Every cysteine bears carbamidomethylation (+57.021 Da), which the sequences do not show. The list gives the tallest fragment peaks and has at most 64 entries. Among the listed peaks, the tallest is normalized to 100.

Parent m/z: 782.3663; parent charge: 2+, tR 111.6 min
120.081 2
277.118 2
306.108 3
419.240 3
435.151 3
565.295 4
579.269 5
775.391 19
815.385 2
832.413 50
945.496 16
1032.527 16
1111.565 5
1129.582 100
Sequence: [Carbamyl]-DFEPSLGPVCPFR
How sure: highly likely
Modifications: carbamylation on the N-terminus | Monoisotopic mass: 1562.7188 Da | Explained intensity: 100% | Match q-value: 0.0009 | Protein's organism: Homo sapiens | Observed mass: 1562.718 Da | Stretches of unproven order: D1-F2, P8-V9, P11-R13
Annotation: 120.081 [imm F]; 277.118 [int(FE)]; 306.108 [b2+]; 419.240 [y3+]; 435.151 [b3+]; 565.295 [y10++]; 579.269 [y4+]; 775.391 [y6+]; 815.385 [y7-NH3+]; 832.413 [y7+]; 945.496 [y8+]; 1032.527 [y9+]; 1111.565 [y10-H2O+]; 1129.582 [y10+]

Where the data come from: Organism of origin: Homo sapiens. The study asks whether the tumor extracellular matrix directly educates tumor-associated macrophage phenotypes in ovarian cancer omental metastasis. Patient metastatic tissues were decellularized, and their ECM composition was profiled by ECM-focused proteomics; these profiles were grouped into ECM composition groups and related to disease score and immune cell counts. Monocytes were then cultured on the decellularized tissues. Cleavage enzyme: trypsin. Measurements were performed with Q Exactive as the instrument.